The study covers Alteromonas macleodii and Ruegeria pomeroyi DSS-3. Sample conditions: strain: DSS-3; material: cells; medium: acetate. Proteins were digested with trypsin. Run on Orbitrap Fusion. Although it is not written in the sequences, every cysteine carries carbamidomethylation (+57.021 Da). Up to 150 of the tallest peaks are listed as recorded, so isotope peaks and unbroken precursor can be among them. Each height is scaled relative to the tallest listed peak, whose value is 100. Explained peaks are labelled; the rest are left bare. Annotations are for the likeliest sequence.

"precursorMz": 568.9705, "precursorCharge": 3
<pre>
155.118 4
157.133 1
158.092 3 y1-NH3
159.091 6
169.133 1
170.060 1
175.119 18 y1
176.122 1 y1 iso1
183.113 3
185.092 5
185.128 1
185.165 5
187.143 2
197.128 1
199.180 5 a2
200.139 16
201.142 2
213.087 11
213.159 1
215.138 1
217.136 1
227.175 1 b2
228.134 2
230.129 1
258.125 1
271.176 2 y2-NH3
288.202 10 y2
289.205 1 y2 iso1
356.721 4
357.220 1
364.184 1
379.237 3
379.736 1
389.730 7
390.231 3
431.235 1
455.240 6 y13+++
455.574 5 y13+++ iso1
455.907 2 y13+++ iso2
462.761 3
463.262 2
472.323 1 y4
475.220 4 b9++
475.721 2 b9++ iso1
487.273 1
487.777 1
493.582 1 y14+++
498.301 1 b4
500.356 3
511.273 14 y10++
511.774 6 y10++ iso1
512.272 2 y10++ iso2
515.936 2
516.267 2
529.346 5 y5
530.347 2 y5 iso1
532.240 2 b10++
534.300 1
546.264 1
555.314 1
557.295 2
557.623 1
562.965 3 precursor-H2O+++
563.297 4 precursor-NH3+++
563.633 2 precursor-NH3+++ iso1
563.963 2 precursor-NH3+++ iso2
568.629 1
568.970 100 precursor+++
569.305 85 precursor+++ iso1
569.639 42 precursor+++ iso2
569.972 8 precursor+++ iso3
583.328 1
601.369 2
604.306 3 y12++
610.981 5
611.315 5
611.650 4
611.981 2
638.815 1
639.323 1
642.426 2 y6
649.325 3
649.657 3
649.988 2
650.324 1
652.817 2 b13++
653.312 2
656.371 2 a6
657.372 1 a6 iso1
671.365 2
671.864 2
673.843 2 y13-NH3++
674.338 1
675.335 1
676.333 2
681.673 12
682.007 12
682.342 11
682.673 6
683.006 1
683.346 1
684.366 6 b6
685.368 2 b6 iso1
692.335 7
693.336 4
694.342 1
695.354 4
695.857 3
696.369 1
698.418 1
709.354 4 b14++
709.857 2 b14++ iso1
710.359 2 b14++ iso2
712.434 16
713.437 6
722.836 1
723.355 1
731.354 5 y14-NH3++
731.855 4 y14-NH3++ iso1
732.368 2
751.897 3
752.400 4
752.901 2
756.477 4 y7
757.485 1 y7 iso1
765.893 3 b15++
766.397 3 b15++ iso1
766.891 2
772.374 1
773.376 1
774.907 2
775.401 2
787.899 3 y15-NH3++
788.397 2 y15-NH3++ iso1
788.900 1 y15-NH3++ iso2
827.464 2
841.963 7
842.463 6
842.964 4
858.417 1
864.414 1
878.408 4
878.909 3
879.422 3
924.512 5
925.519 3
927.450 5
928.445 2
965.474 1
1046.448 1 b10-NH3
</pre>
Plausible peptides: {"LLDRGEAGDNIGALLR with a sodium ion in place of a proton (+21.982 Da); the site is not settled": "highly likely, 90%"}
Protein: Elongation factor Tu (tuf1, Q5LMR5)